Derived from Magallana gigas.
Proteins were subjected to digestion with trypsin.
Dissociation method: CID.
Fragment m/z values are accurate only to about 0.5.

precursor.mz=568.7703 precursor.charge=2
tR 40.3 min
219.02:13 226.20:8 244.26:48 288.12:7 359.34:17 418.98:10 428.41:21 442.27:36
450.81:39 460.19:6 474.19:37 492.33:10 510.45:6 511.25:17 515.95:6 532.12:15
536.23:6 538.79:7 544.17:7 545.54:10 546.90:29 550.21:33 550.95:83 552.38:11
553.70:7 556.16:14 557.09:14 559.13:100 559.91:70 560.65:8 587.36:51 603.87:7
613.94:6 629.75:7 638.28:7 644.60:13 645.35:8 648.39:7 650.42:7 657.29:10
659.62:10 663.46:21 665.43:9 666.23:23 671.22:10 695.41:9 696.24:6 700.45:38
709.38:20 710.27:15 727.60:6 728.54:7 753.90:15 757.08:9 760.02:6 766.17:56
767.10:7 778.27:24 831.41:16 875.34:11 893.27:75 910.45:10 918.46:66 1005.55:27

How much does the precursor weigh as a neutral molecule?
1135.526 Da. Working: subtract the proton mass 1.00728 from the m/z, then multiply by 2.

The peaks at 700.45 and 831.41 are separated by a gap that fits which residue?
The peaks are 130.96 apart, matching methionine (M) with residue mass 131.04.

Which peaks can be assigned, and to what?
893.27 b8
918.46 y8
587.36 y5
244.26 y2
700.45 y6
474.19 y4
550.21 b5
1005.55 y9
778.27 b7
663.46 b6
359.34 y3
831.41 y7
532.12 b5-H2O
219.02 b2
875.34 b8-H2O
645.35 b6-H2O
226.20 y2-H2O
288.12 b3-H2O

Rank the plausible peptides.
MSSMLIDDPK
Probability correct: 99%

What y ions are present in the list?
y2, y3, y4, y5, y6, y7, y8 and y9.

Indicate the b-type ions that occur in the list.
b2, b5, b6, b7 and b8.

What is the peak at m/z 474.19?
Ion: y4. m/z: 474.19. Corresponds to the last 4 residues (DDPK), charge 1+.

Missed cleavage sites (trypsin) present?
No.